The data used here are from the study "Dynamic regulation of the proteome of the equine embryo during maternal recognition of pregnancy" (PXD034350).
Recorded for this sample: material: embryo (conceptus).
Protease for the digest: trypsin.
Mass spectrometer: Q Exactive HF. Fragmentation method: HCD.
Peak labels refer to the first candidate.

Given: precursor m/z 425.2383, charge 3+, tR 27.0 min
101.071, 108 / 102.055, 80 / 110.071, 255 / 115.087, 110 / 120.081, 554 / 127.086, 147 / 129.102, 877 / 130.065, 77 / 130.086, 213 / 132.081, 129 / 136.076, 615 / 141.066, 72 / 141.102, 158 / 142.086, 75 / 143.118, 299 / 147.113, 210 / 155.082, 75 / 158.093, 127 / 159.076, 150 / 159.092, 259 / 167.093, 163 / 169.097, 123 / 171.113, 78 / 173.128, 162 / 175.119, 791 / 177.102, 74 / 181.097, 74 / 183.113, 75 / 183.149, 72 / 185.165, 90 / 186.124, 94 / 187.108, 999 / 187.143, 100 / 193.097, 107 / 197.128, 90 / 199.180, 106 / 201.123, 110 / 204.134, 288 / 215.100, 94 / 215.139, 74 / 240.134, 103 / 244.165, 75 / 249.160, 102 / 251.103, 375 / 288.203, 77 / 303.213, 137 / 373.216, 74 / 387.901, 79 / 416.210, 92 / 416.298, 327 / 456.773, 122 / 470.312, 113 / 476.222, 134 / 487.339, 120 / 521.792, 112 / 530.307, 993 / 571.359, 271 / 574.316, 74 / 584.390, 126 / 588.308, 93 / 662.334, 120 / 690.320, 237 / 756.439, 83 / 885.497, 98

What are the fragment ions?
175.12 (y1) | 303.21 (y2) | 416.30 (y3) | 487.34 (y4) | 584.39 (y5) | 756.44 (y6) | 456.77 (y7(2+)) | 530.31 (y8(2+)) | 215.10 (b2) | 690.32 (b5) | 158.09 (y1-NH3) | 470.31 (y4-NH3) | 521.79 (y8-NH3(2+)) | 187.11 (a2) | 476.22 (int. FRD[Carbamidomethyl]) | 120.08 (imm(F))

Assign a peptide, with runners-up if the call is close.
DVFRD[Carbamidomethyl]PALKR (confidence 90%)